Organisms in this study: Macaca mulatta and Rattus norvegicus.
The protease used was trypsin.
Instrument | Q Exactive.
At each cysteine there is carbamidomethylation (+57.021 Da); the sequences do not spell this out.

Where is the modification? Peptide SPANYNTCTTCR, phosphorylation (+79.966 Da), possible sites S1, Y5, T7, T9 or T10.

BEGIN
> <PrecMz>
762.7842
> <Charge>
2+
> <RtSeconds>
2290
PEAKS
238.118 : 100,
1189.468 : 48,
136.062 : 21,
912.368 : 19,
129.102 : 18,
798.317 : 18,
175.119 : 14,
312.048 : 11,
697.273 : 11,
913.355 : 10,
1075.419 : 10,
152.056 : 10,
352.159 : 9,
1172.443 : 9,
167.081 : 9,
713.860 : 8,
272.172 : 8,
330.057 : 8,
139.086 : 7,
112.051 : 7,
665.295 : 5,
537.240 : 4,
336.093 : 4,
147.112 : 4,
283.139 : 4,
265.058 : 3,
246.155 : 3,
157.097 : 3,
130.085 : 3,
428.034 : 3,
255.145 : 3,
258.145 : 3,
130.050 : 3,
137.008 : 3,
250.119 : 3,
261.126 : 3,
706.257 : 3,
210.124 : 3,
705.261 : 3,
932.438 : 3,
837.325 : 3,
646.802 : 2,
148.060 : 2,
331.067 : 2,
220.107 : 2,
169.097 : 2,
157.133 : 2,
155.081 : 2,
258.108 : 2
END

S1, not Y5, is consistent with b3 at 336.093, y8 at 1075.419 and y9 at 1189.468. What is seen for y6 at 798.317, y7 at 912.368 and y9 at 1189.468 fits S1 and does not fit T7. The ion evidence from y6 at 798.317, y7 at 912.368 and y9 at 1189.468 matches a modified S1 and not a modification on T9. site: S1 | peptide: S[Phospho]PANYNTCTTCR.

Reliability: confident
Explained peaks:
ion	m/z
y1	175.119
y4	537.240
y5	697.273
y6	798.317
y7	912.368
y8	1075.419
y9	1189.468
b2	265.058
b3	336.093
y9-NH3	1172.443
b2-H3PO4	167.081
b3-H3PO4	238.118
b4-H3PO4	352.159
PA internal	169.097
PAN internal	283.139